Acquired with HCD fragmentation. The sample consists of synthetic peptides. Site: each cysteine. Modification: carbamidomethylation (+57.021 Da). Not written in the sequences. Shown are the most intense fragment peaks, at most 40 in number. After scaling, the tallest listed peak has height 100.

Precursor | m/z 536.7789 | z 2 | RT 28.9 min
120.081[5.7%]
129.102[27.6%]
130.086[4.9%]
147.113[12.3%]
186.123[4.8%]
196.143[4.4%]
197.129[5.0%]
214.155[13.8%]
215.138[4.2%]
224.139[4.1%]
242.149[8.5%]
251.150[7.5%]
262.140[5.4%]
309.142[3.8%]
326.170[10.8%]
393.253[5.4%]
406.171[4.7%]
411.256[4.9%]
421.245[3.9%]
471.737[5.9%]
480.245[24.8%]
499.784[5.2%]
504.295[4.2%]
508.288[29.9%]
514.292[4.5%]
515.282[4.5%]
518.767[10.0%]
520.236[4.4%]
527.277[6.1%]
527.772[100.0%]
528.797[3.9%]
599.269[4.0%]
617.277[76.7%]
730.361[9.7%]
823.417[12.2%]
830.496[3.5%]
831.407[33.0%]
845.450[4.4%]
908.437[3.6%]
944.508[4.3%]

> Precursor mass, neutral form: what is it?
Using (m/z − 1.00728) × 2, the mass is 1071.543 Da.

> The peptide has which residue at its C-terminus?
K (lysine).

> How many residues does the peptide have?
Number of residues: 9.

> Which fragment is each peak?
129.102 y1-H2O, 130.086 y1-NH3, 147.113 y1, 197.129 int LT-H2O, 214.155 a2, 215.138 int LT, 224.139 b2-H2O, 242.149 b2, 262.140 y2, 309.142 y5^2+, 326.170 b3-NH3, 527.772 precursor-H2O^2+, 599.269 y5-H2O, 617.277 y5, 730.361 y6, 831.407 y7, 908.437 b8-H2O

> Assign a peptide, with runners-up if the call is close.
QLTLPEEDK, probability 99%